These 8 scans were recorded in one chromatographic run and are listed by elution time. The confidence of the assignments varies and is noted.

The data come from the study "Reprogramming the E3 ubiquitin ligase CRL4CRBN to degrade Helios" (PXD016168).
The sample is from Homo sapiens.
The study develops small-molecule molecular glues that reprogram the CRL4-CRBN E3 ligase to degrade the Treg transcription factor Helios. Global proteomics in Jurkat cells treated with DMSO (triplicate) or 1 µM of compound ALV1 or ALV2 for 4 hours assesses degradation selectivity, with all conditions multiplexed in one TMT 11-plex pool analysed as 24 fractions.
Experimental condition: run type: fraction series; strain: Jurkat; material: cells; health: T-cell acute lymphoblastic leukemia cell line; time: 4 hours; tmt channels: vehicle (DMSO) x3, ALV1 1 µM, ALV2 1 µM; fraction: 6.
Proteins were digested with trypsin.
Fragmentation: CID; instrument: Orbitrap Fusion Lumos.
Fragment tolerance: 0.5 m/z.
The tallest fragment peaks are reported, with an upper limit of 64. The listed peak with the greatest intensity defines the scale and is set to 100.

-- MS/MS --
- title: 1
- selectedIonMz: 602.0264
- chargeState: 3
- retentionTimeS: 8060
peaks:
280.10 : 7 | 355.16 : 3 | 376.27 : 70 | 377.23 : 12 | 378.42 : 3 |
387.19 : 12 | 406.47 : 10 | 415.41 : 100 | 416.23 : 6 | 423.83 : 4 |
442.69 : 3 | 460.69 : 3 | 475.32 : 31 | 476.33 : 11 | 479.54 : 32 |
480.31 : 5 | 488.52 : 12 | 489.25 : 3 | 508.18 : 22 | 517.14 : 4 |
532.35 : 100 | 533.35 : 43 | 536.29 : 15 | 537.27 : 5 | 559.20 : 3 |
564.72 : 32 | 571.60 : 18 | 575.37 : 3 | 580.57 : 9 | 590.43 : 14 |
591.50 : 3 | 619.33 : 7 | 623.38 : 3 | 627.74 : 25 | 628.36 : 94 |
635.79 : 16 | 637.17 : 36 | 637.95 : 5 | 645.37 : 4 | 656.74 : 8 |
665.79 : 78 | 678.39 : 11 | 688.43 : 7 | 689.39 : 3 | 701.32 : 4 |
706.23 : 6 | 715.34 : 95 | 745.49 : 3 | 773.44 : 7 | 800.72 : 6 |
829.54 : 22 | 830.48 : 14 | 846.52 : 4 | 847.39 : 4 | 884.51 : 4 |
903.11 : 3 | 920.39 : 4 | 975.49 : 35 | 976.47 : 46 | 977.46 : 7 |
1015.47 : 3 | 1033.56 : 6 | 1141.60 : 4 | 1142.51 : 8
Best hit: (+229.16)-PTFIGTEPSLGVK(+229.16)
Estimated confidence: firm
Molecular formula: C78[13C]8H140N16[15N]2O23; Observed mass: 1803.057 Da; Residues whose order the peaks leave open: P1-F3, P8-S9
Annotation: {"376.27": "y1+", "377.23": "y1+ isotope", "406.47": "y6-H2O++", "415.41": "y6++", "423.83": "b6++", "475.32": "y2+", "476.33": "y2+ isotope", "479.54": "y7++ or b7-H2O++", "488.52": "b7++", "532.35": "y3+", "533.35": "y3+ isotope", "575.37": "b3+", "580.57": "b9++", "627.74": "b10-H2O++", "637.17": "b10++", "645.37": "y4+", "665.79": "b11++", "688.43": "b4+", "689.39": "b4+ isotope", "715.34": "b12++", "745.49": "b5+", "829.54": "y6+", "830.48": "y6+ isotope", "846.52": "b6+", "975.49": "b7+", "1141.60": "b9-H2O+"}

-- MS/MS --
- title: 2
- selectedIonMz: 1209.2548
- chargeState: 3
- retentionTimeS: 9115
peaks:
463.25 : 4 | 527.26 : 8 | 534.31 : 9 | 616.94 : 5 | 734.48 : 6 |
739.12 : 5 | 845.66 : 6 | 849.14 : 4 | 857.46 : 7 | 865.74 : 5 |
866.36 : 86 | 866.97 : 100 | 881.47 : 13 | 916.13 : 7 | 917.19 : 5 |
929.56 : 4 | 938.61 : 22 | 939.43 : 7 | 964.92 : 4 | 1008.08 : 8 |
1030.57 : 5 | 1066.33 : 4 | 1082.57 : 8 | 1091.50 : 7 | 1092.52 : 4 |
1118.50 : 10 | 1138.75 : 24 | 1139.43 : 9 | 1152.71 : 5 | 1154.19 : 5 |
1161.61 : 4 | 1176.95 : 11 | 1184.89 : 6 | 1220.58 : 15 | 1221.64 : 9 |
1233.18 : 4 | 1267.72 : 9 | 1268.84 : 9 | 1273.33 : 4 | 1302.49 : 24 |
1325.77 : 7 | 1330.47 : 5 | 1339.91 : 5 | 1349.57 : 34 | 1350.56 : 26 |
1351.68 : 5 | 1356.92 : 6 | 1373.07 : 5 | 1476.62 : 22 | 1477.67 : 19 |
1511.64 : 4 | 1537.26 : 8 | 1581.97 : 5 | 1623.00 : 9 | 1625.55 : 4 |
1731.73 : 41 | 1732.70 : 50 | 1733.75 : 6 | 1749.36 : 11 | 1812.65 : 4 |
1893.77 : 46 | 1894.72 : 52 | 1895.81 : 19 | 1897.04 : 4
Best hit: (+229.16)-ELFDM(+15.99)PLEEPSSSSVPSAPEEEEETVASK(+229.16) selected as M+1
Estimated confidence: good
Molecular formula: C150[13C]8H248N32[15N]2O60S; Observed mass: 3624.743 Da (M+1 peak); Residues whose order the peaks leave open: E1-M5, P6-L7, P10-S14, P16-A18, P19-E24, T25-V26, S28-K29
Annotation: {"463.25": "y2+", "534.31": "y3+", "734.48": "y5+", "857.46": "y14-H2O++", "866.36": "y14++", "881.47": "b5+", "916.13": "y15++", "938.61": "b15-H2O++", "1030.57": "b17-H2O++", "1091.50": "b7+", "1092.52": "b7+ isotope", "1138.75": "y20++", "1220.58": "b8+", "1221.64": "b8+ isotope", "1267.72": "y22++", "1349.57": "b9+", "1350.56": "b9+ isotope", "1476.62": "y11+", "1477.67": "y11+ isotope", "1537.26": "b26-H2O++", "1731.73": "y14+", "1732.70": "y14+ isotope", "1893.77": "b15+", "1894.72": "b15+ isotope"}

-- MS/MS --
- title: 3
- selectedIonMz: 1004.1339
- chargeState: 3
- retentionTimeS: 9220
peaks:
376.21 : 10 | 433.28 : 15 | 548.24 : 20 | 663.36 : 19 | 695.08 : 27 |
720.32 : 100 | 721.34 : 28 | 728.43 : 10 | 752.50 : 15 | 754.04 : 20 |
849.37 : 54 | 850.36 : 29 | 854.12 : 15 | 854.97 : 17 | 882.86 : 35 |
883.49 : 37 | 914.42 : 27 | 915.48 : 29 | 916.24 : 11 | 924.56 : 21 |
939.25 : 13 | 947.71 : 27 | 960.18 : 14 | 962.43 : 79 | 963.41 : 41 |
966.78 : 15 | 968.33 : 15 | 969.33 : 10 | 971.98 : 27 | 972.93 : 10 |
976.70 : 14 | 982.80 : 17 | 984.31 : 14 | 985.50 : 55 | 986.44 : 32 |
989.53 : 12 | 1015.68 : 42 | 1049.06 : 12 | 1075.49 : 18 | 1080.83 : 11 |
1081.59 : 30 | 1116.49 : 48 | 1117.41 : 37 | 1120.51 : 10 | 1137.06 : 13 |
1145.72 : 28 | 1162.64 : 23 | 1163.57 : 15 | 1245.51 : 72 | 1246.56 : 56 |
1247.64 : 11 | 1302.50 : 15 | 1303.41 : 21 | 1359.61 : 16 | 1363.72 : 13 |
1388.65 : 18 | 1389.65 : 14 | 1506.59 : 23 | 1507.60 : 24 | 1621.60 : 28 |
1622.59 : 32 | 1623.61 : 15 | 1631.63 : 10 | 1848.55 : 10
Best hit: (+229.16)-APSENWAMEGGM(+15.99)DPESLLEGDDGK(+229.16) selected as M+1
Estimated confidence: firm
Molecular formula: C121[13C]8H199N29[15N]2O47S2; Observed mass: 3009.380 Da (M+1 peak); Residues whose order the peaks leave open: A1-N5, P14-E15
Annotation: {"376.21": "y1+", "433.28": "y2+", "548.24": "y3+", "663.36": "y4+", "695.08": "y11++", "720.32": "y5+", "721.34": "y5+ isotope", "728.43": "b5+", "752.50": "y12++", "754.04": "b12++", "849.37": "y6+", "850.36": "y6+ isotope", "882.86": "y15++", "914.42": "b6+", "915.48": "b15-H2O++", "924.56": "b15++", "947.71": "y16++", "962.43": "y7+", "963.41": "y7+ isotope", "968.33": "b16++ or b7-NH3+", "985.50": "b7+", "986.44": "b7+ isotope", "1015.68": "b17-H2O++", "1075.49": "y8+", "1080.83": "b18++", "1116.49": "b8+", "1117.41": "b8+ isotope", "1145.72": "b19++", "1162.64": "y9+", "1163.57": "y9+ isotope", "1245.51": "b9+", "1246.56": "b9+ isotope", "1302.50": "b10+", "1359.61": "b11+", "1388.65": "y11+", "1389.65": "y11+ isotope", "1506.59": "b12+", "1507.60": "b12+ isotope", "1621.60": "b13+", "1622.59": "b13+ isotope"}

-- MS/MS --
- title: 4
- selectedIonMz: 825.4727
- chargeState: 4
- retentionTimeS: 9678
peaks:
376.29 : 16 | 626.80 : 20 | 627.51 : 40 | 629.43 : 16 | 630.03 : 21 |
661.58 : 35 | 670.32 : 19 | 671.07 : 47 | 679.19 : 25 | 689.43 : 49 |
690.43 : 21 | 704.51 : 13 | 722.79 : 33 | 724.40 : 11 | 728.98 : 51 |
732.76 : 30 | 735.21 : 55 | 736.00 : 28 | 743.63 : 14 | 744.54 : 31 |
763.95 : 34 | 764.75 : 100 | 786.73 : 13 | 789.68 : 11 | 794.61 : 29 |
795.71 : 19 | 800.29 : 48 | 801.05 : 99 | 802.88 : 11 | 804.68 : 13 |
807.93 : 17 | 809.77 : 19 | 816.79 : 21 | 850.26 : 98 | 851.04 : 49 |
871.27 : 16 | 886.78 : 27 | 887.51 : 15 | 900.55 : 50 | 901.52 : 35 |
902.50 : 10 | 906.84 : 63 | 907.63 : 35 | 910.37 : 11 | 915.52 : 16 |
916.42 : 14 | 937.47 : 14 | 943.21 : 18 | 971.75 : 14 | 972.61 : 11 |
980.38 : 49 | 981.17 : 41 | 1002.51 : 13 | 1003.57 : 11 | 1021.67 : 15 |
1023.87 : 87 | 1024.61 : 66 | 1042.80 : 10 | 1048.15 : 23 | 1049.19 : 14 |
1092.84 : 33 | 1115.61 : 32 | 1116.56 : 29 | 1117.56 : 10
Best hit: (+229.16)-TGTTVPESIHSFIGDGLVK(+229.16)PEALNK(+229.16) selected as M+1
Estimated confidence: firm
Molecular formula: C140[13C]12H248N33[15N]3O44; Observed mass: 3297.862 Da (M+1 peak); Residues whose order the peaks leave open: T1-V5, P6-E7, G14-D15, G16-L17, P20-N24
Annotation: {"376.29": "y1+", "626.80": "b10++", "629.43": "y7++", "679.19": "y8++", "689.43": "b5+", "690.43": "b5+ isotope", "800.29": "b13++ or b19+++", "850.26": "y12++", "886.78": "b15++", "900.55": "y6+", "901.52": "y6+ isotope", "906.84": "y13++", "915.52": "b7+", "980.38": "y14++", "1002.51": "b8+", "1023.87": "y15++", "1115.61": "b9+", "1116.56": "b9+ isotope"}

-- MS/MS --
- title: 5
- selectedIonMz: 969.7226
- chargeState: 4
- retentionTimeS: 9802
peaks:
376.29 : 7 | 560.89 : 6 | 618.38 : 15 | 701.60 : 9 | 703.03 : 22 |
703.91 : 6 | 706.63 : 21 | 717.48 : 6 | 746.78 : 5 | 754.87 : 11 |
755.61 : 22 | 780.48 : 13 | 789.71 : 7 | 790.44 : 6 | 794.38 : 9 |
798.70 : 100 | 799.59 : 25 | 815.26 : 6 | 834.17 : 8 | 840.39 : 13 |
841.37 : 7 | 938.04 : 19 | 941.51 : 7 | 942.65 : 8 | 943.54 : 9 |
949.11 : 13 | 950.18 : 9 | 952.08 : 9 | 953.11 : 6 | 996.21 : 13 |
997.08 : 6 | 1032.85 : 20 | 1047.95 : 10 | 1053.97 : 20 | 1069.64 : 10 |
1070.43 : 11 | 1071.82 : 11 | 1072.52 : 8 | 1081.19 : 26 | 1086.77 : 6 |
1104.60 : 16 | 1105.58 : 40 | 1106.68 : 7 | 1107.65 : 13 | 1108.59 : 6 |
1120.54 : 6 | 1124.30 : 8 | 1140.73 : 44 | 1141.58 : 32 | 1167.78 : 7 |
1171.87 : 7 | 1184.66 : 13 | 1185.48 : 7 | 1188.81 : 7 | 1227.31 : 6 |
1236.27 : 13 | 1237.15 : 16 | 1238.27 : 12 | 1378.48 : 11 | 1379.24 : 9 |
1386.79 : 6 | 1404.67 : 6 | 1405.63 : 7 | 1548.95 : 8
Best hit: (+229.16)-C(+57.02)FGFVTYSNVEEADAAM(+15.99)AASPHAVDGNTVELK(+229.16) selected as M+1
Estimated confidence: tentative
Next best: (+229.16)-C(+57.02)FGFVTYSN(+0.98)VEEADAAM(+15.99)AASPHAVDGNTVELK(+229.16) (speculative); (+229.16)-C(+57.02)FGFVTYSNVEEADAAM(+15.99)AASPHAVDGN(+0.98)TVELK(+229.16) (speculative)
Observed mass: 3874.861 Da (M+1 peak)
Annotation (best match): {"376.29": "y1+", "618.38": "y3+", "703.03": "b10++", "706.63": "y11++", "717.48": "y4+", "754.87": "y12++", "798.70": "y13++", "834.17": "y14++", "840.39": "b5+", "841.37": "b5+ isotope", "941.51": "b6+", "996.21": "b16++", "1069.64": "b17++", "1071.82": "y19++", "1104.60": "y8+ or b7+", "1140.73": "b19++", "1171.87": "y21++", "1227.31": "y22-H2O++", "1236.27": "y22++", "1404.67": "b10+"}

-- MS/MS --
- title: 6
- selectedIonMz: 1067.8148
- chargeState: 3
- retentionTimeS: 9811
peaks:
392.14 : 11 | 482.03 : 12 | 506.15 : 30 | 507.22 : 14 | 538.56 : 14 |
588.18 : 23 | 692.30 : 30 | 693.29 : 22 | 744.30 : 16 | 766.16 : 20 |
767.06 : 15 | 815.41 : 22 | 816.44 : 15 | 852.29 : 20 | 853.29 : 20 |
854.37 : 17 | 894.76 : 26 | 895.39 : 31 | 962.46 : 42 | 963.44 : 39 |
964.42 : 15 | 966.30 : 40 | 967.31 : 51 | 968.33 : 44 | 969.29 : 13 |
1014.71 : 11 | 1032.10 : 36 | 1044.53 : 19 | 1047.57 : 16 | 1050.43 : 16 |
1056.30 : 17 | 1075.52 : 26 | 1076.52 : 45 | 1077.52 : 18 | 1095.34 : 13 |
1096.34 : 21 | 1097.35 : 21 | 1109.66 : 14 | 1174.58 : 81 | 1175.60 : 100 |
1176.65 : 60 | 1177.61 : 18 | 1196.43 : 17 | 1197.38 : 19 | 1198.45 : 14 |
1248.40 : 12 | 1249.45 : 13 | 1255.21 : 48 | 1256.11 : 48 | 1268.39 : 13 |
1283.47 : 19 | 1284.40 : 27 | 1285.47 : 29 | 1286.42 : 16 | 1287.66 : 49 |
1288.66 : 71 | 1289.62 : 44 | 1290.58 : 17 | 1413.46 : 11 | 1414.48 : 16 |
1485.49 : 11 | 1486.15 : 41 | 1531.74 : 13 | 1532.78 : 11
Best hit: (+229.16)-QAAEDAFLVINEQEESTENC(+57.02)WNC(+57.02)GR selected as M+2
Estimated confidence: fair
Next best: (+229.16)-QAAEDAFLVIN(+0.98)EQEESTENC(+57.02)WNC(+57.02)GR selected as M+1 (speculative); (+229.16)-Q(+0.98)AAEDAFLVINEQEESTENC(+57.02)WNC(+57.02)GR selected as M+1 (speculative)
The 1 Da shift has two readings: isotope or deamidation.
Observed mass: 3200.423 Da (M+2 peak)
Annotation (best match): {"392.14": "y3+", "506.15": "y4+", "692.30": "y5+", "744.30": "b5+", "766.16": "b12++", "815.41": "b6+", "816.44": "b6+ isotope", "852.29": "y6+", "962.46": "b7+", "966.30": "y7+", "1047.57": "a8+", "1075.52": "b8+", "1095.34": "y8+", "1174.58": "b9+ or b19++", "1196.43": "y9+", "1283.47": "y10+", "1287.66": "b10+"}

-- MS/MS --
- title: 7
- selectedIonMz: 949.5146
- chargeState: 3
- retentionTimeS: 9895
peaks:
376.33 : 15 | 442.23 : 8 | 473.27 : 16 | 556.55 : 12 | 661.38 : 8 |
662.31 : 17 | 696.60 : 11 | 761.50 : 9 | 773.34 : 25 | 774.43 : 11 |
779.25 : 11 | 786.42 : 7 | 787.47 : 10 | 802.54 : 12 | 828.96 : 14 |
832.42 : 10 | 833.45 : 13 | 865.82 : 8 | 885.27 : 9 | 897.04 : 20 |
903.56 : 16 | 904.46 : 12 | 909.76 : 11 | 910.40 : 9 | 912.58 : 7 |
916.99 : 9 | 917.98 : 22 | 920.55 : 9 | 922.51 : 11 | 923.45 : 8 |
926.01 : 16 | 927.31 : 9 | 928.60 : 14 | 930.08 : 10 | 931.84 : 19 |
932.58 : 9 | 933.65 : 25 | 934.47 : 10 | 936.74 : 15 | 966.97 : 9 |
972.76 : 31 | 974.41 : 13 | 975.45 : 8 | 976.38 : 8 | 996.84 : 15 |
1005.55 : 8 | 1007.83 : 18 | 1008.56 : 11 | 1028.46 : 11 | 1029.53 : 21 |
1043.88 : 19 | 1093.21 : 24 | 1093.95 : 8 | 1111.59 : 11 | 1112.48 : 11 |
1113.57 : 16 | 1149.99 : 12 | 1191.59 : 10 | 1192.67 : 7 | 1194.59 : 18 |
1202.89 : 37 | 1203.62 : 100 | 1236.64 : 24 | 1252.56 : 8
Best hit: (+229.16)-SEN(+0.98)LLFAGSSLASQVHAAAVNGDK(+229.16) selected as M+1
Estimated confidence: fair
Next best: (+229.16)-SENLLFAGSSLASQVHAAAVNGDK(+229.16) selected as M+2 (speculative)
The 1 Da shift has two readings: isotope or deamidation.
Observed mass: 2845.522 Da (M+1 peak)
Annotation (best match): {"376.33": "y1+", "473.27": "y2-H2O+", "556.55": "y9++", "662.31": "y4+", "761.50": "y5+", "787.47": "b5+", "832.42": "y6+", "903.56": "y7+", "904.46": "y7+ isotope", "936.74": "b16++", "974.41": "y8+", "975.45": "y8+ isotope", "1005.55": "b7+", "1007.83": "b18++", "1111.59": "y9+", "1236.64": "b10+"}

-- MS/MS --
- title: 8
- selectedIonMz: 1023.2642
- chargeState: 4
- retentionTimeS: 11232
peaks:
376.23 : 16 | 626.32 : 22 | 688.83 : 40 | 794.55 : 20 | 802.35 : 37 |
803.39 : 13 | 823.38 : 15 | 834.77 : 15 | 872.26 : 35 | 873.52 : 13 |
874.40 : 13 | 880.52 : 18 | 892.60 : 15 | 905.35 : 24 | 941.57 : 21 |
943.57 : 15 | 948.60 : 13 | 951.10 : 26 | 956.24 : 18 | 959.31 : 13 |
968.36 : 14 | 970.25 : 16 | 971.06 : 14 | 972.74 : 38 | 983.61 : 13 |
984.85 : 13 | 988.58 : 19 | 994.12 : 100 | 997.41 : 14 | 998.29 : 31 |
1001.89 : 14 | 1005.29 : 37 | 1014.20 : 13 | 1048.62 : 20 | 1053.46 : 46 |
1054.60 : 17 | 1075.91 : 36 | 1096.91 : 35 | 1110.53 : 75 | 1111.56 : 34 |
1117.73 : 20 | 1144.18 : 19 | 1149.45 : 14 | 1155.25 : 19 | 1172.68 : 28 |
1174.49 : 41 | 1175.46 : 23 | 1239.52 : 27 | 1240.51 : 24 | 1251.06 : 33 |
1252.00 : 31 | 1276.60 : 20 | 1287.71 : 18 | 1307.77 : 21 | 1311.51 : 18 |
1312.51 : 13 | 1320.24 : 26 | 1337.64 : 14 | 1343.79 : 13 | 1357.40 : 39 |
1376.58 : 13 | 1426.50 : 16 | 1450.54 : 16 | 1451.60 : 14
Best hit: (+229.16)-SALWDSGLDYLHGTGHGVGSFLNVHEGPC(+57.02)GISYK(+229.16) selected as M+1
Estimated confidence: firm
Molecular formula: C178[13C]8H276N46[15N]2O54S; Observed mass: 4089.028 Da (M+1 peak); Residues whose order the peaks leave open: S1-D5, S6-D9, G13-T14, G17-V18, G19-L22, P28-G30, S32-Y33
Annotation: {"376.23": "y1+", "626.32": "y3+", "688.83": "y10++", "794.55": "b12++", "802.35": "b5+", "803.39": "b5+ isotope", "872.26": "b23+++", "873.52": "b14++", "880.52": "y23+++", "905.35": "b24+++", "972.74": "y25+++", "994.12": "b26+++", "997.41": "y16++", "1048.62": "b18++ or y27+++", "1053.46": "y7+", "1054.60": "y7+ isotope", "1075.91": "y18++", "1096.91": "y29+++", "1110.53": "y8+", "1111.56": "y8+ isotope", "1117.73": "b30+++", "1144.18": "y19++", "1172.68": "y20++", "1174.49": "b9+", "1175.46": "b9+ isotope", "1239.52": "y9+", "1240.51": "y9+ isotope", "1251.06": "b22++", "1307.77": "b23++", "1320.24": "y23++", "1337.64": "b10+", "1357.40": "b24++", "1376.58": "y10+", "1450.54": "b11+", "1451.60": "b11+ isotope"}